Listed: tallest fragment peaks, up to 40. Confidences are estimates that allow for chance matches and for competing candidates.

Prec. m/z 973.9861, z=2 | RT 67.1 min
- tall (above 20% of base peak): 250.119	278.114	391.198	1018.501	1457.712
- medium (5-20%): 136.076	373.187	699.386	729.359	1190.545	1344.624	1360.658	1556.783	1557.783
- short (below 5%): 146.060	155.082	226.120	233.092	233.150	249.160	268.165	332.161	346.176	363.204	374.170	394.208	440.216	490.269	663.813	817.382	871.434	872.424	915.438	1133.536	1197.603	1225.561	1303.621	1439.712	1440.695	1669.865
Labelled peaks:
mz,ion
233.15,y2
699.39,y5
871.43,y7
1018.50,y8
1133.54,y9
1190.55,y10
1360.66,y12
1457.71,y13
729.36,y13^2+
1556.78,y14
1669.87,y15
278.11,b2
391.20,b3
490.27,b4
1439.71,y13-H2O
1440.70,y13-NH3
373.19,b3-H2O
374.17,b3-NH3
250.12,a2
363.20,a3
155.08,int. PG
268.17,int. PGL
440.22,int. PGLGD
136.08,immonium Y
1557.78,y14 isotope
Top hit: NYIVPGLGDFGDRFYTI
Estimated probability: 0.99
Next best: none
Elemental formula: C92H131N21O26 | Calculated monoisotopic mass: 1945.9574 Da | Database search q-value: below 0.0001 | Precursor neutral mass: 1945.958 Da | Order not fixed by the main ion series: N1-Y2, G6-L7, G11-D12, R13-Y15, T16-I17

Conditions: The sample was prepared from Fusarium graminearum. Sample conditions: extract: stress granule-enriched fraction. Digest: trypsin. Measured on Q Exactive.